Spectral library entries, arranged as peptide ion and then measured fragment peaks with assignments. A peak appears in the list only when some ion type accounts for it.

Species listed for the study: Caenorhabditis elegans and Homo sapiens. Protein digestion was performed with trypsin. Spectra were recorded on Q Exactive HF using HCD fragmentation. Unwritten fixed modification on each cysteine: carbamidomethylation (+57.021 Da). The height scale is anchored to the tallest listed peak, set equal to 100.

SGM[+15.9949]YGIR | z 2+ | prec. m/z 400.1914
[60.044, 18.8] "a1"
[86.096, 100.0] "imm(L/I)"
[117.066, 8.5] "a2"
[136.076, 14.8] "imm(Y)"
[145.060, 9.6] "b2"
[158.092, 12.3] "y1-17"
[175.119, 49.7] "y1"
[288.204, 6.4] "y2"
[345.224, 14.3] "y3"
[508.286, 16.6] "y4"
Match probability: 99%